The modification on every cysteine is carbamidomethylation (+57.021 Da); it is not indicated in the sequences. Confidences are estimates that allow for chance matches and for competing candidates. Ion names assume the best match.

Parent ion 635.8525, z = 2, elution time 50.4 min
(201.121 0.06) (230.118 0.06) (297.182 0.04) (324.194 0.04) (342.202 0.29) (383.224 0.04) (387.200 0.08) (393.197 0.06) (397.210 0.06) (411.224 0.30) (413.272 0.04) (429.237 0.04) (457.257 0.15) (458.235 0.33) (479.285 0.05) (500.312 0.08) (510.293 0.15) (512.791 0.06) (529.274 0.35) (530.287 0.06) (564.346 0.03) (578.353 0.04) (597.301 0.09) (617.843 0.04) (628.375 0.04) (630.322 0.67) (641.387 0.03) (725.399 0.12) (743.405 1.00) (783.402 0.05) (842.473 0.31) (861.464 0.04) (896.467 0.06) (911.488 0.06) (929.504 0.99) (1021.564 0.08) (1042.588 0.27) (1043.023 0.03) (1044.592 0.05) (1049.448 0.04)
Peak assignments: y3 = 387.200; y4 = 458.235; y5 = 529.274; y6 = 630.322; y7 = 743.405; y8 = 842.473; y9 = 929.504; y10 = 1042.588; b3 = 342.202; b4 = 429.237; b6 = 641.387; y7-18 = 725.399; y9-18 = 911.488; y10-18(2+) = 512.791; b3-18 = 324.194; b4-18 = 411.224; b5-18 = 510.293; a2 = 201.121
Best candidate: DLLSVLTAASH(+15.99)K
Estimated confidence: 70%

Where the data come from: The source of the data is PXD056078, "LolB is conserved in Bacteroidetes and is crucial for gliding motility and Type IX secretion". The material is from Flavobacterium johnsoniae. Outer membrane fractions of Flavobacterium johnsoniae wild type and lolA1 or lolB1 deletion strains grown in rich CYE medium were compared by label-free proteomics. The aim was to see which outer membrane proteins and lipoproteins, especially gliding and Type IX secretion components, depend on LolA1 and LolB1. The proteins had been digested by trypsin. Mass spectrometer: timsTOF Pro.